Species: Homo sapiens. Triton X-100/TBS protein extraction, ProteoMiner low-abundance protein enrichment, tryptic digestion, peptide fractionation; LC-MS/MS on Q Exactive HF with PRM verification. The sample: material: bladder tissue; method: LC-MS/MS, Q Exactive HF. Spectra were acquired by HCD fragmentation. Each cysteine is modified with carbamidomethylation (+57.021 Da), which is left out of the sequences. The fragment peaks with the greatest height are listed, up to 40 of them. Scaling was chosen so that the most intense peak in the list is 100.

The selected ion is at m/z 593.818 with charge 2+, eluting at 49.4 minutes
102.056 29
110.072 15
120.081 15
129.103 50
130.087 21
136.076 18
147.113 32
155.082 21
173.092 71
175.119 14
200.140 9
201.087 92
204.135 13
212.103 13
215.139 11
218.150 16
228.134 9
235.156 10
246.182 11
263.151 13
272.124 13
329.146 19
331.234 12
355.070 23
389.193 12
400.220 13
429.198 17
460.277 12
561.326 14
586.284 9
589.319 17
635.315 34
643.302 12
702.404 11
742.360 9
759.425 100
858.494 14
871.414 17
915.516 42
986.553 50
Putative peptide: AEAGVGLEEIAK
Confidence: 99%
Bonds covered: 10 of 11 | Protein: Triokinase/FMN cyclase (TKFC, Q3LXA3) | Observed mass: 1185.621 Da
Interpreted peaks: Imm-E = 102.056 | y1-H2O = 129.103 | y1-NH3 = 130.087 | y1 = 147.113 | a2 = 173.092 | y2-H2O = 200.140 | b2 = 201.087 | y2 = 218.150 | internal AGV = 228.134 | b3 = 272.124 | b4 = 329.146 | y3 = 331.234 | internal GLEE = 429.198 | y4 = 460.277 | y5 = 589.319 | y6 = 702.404 | y7 = 759.425 | y8 = 858.494 | y9 = 915.516 | y10 = 986.553